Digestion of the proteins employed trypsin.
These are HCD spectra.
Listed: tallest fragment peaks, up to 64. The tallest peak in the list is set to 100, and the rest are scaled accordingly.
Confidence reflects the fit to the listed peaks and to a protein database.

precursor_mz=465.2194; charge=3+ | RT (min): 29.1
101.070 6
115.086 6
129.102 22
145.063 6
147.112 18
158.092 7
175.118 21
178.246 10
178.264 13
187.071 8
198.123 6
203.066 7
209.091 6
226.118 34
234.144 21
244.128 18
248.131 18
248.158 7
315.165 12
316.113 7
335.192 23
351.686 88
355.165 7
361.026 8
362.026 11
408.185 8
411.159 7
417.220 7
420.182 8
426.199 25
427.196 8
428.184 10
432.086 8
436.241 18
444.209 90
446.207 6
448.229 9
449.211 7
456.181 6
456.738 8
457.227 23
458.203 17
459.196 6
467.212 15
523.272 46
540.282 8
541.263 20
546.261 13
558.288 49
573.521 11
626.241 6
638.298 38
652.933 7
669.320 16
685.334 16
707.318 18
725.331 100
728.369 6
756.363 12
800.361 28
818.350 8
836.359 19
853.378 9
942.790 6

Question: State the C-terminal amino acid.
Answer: Lysine (K).

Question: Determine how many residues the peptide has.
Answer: Residue count: 13.

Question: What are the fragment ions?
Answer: imm(Q) (101.070) | y1-18 (129.102) | y1 (147.112) | int(DA) (187.071) | int(SD) (203.066) | b2-18 (226.118) | y2 (234.144) | b2 (244.128) | b3 (315.165) | int(DAE) (316.113) | y3 (335.192) | b4-18 (426.199) | y8^2+ (427.196) | y4 (436.241) | b4 (444.209) | y9-17^2+ (467.212) | y5 (523.272) | b5 (541.263) | y6 (638.298) | b6 (669.320) | y7-18 (707.318) | y7 (725.331) | y8-17 (836.359)

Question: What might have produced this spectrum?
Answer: KDAEPQSDSTTSK
Est. probability: 0.99

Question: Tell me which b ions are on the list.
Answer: b2, b3, b4, b5 and b6.

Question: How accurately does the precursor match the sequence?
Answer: Against the calculated m/z of 465.2196, the error is -0.4 ppm.